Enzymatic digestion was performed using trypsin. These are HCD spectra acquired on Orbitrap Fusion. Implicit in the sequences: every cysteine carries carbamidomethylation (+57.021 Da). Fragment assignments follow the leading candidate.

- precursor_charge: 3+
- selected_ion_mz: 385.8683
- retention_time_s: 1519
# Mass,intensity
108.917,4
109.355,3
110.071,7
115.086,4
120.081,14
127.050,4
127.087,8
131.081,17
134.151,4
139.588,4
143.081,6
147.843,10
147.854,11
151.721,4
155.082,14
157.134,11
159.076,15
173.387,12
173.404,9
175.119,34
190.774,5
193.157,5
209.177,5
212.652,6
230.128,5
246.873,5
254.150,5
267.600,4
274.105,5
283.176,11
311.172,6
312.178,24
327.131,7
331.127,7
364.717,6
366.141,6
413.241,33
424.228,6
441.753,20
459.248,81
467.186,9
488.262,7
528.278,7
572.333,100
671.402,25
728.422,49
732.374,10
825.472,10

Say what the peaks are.
mz,ion
175.119,y1
312.178,y2
459.248,y3
230.128,y3^2
572.333,y4
671.402,y5
728.422,y6
364.717,y6^2
825.472,y7
413.241,y7^2
441.753,y8^2
159.076,b2
274.105,b3
331.127,b4
467.186,b6-18
131.081,a2
127.087,int. GP-28
155.082,int. GP
254.150,int. PGV
311.172,int. GPGV
327.131,int. GDGP
110.071,immonium H
120.081,immonium F

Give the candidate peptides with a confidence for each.
TGDGPGVLFHR
Probability correct: 99%

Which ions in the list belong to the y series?
y1, y2, y3, y4, y5, y6, y7 and y8.